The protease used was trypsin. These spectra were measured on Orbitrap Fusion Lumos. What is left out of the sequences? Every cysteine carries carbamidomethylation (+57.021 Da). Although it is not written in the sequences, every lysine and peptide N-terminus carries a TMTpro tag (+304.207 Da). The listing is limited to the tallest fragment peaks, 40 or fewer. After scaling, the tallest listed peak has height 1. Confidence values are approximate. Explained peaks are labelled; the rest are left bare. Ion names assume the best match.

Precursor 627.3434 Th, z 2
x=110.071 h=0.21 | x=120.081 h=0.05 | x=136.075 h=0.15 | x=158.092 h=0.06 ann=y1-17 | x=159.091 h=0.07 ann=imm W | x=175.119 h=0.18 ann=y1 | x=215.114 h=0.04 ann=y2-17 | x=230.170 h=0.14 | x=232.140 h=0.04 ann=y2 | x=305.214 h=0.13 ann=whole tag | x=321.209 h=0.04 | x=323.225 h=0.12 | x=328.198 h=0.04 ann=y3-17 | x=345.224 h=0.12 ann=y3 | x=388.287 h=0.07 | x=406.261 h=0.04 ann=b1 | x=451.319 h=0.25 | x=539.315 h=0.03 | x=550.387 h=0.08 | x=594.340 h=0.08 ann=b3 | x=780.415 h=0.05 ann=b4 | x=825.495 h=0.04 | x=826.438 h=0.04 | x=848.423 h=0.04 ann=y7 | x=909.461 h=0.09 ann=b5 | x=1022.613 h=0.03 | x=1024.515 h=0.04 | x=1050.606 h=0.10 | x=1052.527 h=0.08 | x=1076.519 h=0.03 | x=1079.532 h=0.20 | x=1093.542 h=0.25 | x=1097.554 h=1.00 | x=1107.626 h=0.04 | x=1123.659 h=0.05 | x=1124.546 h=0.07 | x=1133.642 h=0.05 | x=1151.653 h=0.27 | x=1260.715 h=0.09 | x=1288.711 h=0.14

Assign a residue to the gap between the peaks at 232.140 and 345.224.
The gap comes to 113.084. The residue that fits is leucine or isoleucine (L/I), residue mass 113.084.

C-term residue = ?
Arginine, symbol R.

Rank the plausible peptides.
TTSWELGR
Est. probability: 99%
Not ruled out: none in contention